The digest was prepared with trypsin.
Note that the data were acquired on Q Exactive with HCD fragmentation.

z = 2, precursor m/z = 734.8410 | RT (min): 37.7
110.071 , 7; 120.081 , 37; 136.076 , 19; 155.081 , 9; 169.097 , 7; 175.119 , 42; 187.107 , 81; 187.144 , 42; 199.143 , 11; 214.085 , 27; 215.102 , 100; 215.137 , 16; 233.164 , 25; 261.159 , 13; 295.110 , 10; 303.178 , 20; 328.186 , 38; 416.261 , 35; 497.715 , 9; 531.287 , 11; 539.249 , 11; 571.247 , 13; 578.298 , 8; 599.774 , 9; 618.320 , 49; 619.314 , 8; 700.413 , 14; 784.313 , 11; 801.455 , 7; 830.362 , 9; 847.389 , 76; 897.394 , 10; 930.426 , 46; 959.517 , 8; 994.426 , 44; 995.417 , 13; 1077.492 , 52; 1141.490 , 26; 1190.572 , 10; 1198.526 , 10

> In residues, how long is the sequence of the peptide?
The peptide is 12 residues long.

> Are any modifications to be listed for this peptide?
Yes, as follows: oxidation on M5.

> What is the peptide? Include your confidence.
DVLFM(ox)NDSDLQR, probability 99%

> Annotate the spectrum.
120.081 → F immonium
175.119 → y1
187.107 → a2
215.102 → b2
233.164 → internal LF-CO
261.159 → internal LF
295.110 → internal FM(ox)
303.178 → y2
328.186 → b3
416.261 → y3
497.715 → y8^2
531.287 → y4
539.249 → y9-CH4SO^2
571.247 → y9^2
618.320 → y5
830.362 → y7-NH3
847.389 → y7
930.426 → y8-CH4SO
994.426 → y8
1077.492 → y9-CH4SO
1141.490 → y9
1190.572 → y10-CH4SO

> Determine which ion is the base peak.
The peak at m/z 215.102 comes from b2, that is, the first 2 residues (DV), charge 1+.